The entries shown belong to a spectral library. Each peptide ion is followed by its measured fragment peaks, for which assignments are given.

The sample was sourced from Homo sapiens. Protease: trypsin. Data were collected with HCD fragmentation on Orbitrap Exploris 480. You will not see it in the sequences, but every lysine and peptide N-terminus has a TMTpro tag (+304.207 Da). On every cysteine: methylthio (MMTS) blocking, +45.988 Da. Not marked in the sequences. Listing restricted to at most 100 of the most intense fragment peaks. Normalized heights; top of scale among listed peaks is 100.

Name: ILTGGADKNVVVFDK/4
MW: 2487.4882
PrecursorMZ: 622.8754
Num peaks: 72
110.072 27
111.084 8
119.727 10
120.081 85 immonium F
122.010 12
136.076 99
147.077 22
152.616 9
158.348 8
159.092 22
169.097 9
171.149 16
193.097 23
213.088 11
221.149 9
226.668 16
230.170 42
233.180 14
237.475 9
244.093 15 int. GAD
301.115 16 int. GGAD
305.215 75 tag ion
307.714 31
315.200 9
323.225 39
336.189 21
336.225 31
373.740 15
388.289 63
390.305 27 a1+
404.285 18
418.299 63 b1+
445.444 10
451.320 100 y1+
504.158 11
518.329 12
526.321 13
526.656 18
531.382 59 b2+
547.348 22
548.337 23 y2-H2O+
548.370 16
566.346 77 y2+
616.436 14
619.372 12 int. ADK
632.431 33 b3+
662.381 20 int. DKN
682.924 32 b8++
689.379 34
689.454 20 b4+
713.416 67 y3+
725.949 12
726.451 13
733.418 20 int. ADKN
739.945 77 b9++
746.473 54 b5+
760.417 29
775.983 10
789.480 36 b10++
812.483 42 y4+
817.512 19 b6+
860.517 11
911.553 9 y5+
916.504 14
1570.704 10
1943.734 10
1972.556 12
2115.826 12
2207.803 12
2388.487 24
2468.883 19
2469.182 12
ID confidence: 99%

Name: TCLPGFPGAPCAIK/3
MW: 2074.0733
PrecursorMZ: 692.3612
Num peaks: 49
120.081 100 immonium F
124.397 4
144.769 4
148.816 5
152.058 5
155.082 75 int. PG
194.665 5
198.124 9
218.569 5
219.062 31 int. PC-CO
226.119 30 int. PGA
226.662 6
230.171 17
233.180 6
247.057 27 int. PC
274.155 13
305.215 15 tag ion
318.094 33 int. APC
323.226 13
366.108 5
386.547 4
388.288 7
403.183 4
406.263 19 b1+
441.751 6
450.318 5
451.321 83 y1+
487.480 5
540.719 5
543.207 5 int. PGAPCA
555.259 47 b2+
562.350 6
564.404 37 y2+
588.367 9
590.348 5
617.243 7
635.441 31 y3+
640.350 26 a3+
668.344 86 b3+
784.439 25 y4+
805.433 5
822.417 58 b5+
881.492 31 y5+
941.491 17 a6+
969.487 29 b6+
1188.846 5
1675.756 5
1751.554 5
2052.288 5
ID confidence: 99%

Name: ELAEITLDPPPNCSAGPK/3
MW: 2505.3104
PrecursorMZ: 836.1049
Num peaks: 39
113.681 12
116.375 13
120.081 39
136.076 43
171.077 14
184.705 13
207.701 14
212.103 27 int. PN
216.239 14
226.664 26
226.672 14
230.170 22
240.099 12
275.605 12
305.215 33 tag ion
309.156 29 int. PPN
323.227 16
429.305 12
434.257 43 b1+
451.320 26 y1+
547.342 35 b2+
548.374 56 y2+
605.393 62 y3+
610.807 78 y9++
617.279 16
617.396 14
618.377 47 b3+
659.332 16 y10++
659.836 19 y10++ iso1
676.433 27 y4+
747.421 100 b4+
860.505 36 b5+
943.546 13 b6-H2O+
1001.245 17
1123.557 23 y8+
1189.665 39 b8+
2336.898 14
2390.513 29
2469.129 27
ID confidence: 99%

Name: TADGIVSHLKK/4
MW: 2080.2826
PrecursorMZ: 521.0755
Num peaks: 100
110.071 84 immonium H
120.081 15
136.076 13
143.118 4
147.113 3
149.045 3
155.163 10
157.163 5
157.170 10
159.092 8
167.056 3
173.150 3
175.119 13
179.093 4
179.170 3
183.150 4
187.072 5 int. AD
187.108 3 int. VS
197.104 7 int. SH-CO
204.135 3
207.088 3 int. SH-H2O
208.072 3
213.087 7
223.156 5 int. HL-CO
225.099 14 int. SH
226.119 3
230.170 17
232.177 4
233.180 8
251.151 6 int. HL
281.051 3
296.667 4
299.062 9
301.059 6
305.215 24 tag ion
306.157 3 int. VSH-H2O
323.226 13
324.167 5 int. VSH
338.182 3 int. SHL
353.132 5
362.237 8
388.253 4
388.288 11
392.248 5
406.263 16 b1+
419.258 3
420.241 3
434.257 8
442.315 22 y2++
451.321 33 y1+
454.267 3
461.305 4
477.300 12 b2+
493.294 5
494.327 3
498.358 4
498.857 30 y3++
498.886 3
532.843 3
535.306 4
539.196 4
548.300 9
564.405 4
567.386 10 y4++
572.376 3
580.364 3
591.323 3
592.326 25 b3+
610.903 15 y5++
635.380 3
648.346 6
649.348 100 b4+
652.279 5
654.461 3
660.437 6 y6++
662.342 3
722.490 3
723.487 6
727.501 6
728.505 7
734.438 25 a5+
762.432 51 b5+
770.486 3 int. SHLK
835.570 4
836.573 6
839.584 4
840.584 6
841.592 7
856.452 7
861.502 11 b6+
930.523 9 b7-H2O+
948.531 10 b7+
973.628 3
976.642 3
978.648 5
1059.662 4
1060.664 7
1063.674 4
1064.673 7
1065.681 8
ID confidence: 99%

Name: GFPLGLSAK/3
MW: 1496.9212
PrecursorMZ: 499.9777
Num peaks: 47
110.071 16
115.087 11
120.081 55 immonium F
136.062 29
136.076 24
143.118 12
152.057 17
167.762 10
169.061 14
172.904 10
175.119 18
193.734 9
196.377 9
196.732 8
218.120 9
226.668 28
230.171 14
241.122 9
250.178 9
264.466 9
288.204 26
303.683 18
305.215 39 tag ion
322.811 9
323.225 16
362.236 21 b1+
383.026 9
404.282 31
418.298 12
434.256 15
451.319 53 y1+
481.310 16 a2+
509.304 100 b2+
517.368 31
522.357 27 y2+
532.343 12
558.964 10
609.391 22 y3+
617.244 14
653.361 9
719.442 16 b4+
772.461 12
776.464 34 b5+
872.309 8
975.157 10
1011.419 10
1512.549 11
ID confidence: 99%